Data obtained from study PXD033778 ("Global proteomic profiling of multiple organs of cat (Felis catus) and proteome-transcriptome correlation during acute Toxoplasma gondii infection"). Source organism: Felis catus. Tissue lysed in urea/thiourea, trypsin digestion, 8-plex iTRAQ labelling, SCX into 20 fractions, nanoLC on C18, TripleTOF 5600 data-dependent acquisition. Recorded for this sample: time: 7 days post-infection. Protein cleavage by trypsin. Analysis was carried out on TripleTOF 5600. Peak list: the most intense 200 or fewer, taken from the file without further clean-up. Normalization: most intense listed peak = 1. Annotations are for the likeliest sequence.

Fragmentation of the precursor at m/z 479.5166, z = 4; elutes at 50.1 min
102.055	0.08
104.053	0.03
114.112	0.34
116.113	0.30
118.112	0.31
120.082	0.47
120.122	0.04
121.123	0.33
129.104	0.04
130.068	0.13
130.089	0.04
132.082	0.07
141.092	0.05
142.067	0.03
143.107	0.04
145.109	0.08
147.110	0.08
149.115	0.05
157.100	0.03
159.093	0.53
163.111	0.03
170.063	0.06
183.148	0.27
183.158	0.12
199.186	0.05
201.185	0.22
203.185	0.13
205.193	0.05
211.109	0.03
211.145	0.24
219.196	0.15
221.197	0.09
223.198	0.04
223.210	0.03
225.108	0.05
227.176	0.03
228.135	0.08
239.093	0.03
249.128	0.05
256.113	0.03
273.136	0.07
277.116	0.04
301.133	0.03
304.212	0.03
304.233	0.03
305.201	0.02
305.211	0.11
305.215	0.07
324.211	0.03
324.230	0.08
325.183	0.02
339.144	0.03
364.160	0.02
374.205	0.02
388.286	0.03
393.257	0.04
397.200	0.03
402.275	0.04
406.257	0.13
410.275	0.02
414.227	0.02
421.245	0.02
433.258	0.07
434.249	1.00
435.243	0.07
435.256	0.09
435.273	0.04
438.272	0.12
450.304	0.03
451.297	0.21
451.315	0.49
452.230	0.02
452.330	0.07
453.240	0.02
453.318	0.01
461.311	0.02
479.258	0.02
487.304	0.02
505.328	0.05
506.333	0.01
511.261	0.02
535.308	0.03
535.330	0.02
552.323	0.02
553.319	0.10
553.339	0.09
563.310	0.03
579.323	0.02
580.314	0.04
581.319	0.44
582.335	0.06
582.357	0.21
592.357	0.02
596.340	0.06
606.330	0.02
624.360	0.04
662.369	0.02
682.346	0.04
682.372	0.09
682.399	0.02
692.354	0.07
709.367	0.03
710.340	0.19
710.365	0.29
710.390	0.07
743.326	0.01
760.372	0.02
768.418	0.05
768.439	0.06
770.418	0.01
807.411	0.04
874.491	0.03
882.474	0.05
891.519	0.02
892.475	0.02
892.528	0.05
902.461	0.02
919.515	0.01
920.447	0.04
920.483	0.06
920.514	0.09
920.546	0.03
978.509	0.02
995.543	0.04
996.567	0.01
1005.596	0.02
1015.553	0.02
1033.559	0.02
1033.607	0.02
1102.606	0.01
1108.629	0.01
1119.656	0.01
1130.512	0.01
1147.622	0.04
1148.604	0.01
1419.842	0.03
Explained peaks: 434.249 is b1; 159.093 is immonium W; 451.315 is y1; 581.319 is b2; 114.112 is reporter; 118.112 is reporter; 116.113 is reporter; 710.365 is b3; 183.148 is internal PL-CO; 211.145 is internal PL; 582.357 is y2; 406.257 is a1; 438.272 is internal PLLN; 305.211 is whole tag; 553.319 is a2; 682.372 is a3; 435.256 is b1 iso1; 920.514 is b5; 102.055 is immonium E; 692.354 is b3-H2O; 768.439 is y3; 882.474 is y4; 1147.622 is b7; 277.116 is internal FE; 807.411 is b4; 995.543 is y5; 120.122 is reporter; 563.310 is b2-H2O; 227.176 is internal LL; 104.053 is immonium M; 1015.553 is b6-H2O; 1108.629 is y6
Shortlist:
1. [iTRAQ8plex]-EFEPLLNWMK[iTRAQ8plex] [0.99]
Chemical formula: C76[13C]14H139N19[15N]2O22S
Matched intensity: 52%
Bonds covered: 9 of 9
Protein: Histidine kinase/HSP90-like ATPase domain-containing protein (HSP90B1, A0ABI7Y6C6)
Protein positions: 614-623